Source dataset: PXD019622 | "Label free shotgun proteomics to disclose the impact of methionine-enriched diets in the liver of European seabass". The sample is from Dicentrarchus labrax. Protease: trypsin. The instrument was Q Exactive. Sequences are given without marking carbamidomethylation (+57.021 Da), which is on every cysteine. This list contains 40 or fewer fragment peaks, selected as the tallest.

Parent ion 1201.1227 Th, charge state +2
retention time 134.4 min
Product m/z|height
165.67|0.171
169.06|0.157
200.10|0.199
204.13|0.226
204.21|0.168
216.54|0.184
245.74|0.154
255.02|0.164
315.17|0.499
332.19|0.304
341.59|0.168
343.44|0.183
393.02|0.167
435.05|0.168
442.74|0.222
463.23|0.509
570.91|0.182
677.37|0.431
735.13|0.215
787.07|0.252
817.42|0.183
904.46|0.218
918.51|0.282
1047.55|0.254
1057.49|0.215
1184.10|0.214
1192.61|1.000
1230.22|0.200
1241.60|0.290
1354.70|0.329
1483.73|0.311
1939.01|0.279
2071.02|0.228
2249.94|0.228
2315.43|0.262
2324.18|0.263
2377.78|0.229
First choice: QALESERNELAIELQTLMQGK, 0.90
Monoisotopic mass: 2400.2319 Da; Matched intensity: 55%; From protein: Myosin-9 (LOC127357124, A0A8C4IEE6); Residues: 1228-1248; Protein's organism: Dicentrarchus labrax; Precursor neutral mass: 2400.231 Da
Matched peaks: 1192.61 (p-NH3++), 463.23 (y4+), 315.17 (y3-NH3+), 677.37 (y6+), 1354.70 (b12+), 1483.73 (b13+), 332.19 (y3+), 1241.60 (b11+), 918.51 (y8+), 1939.01 (b17+), 1047.55 (y9+), 204.13 (y2+), 904.46 (b16-H2O++), 1057.49 (b9+), 200.10 (b2+)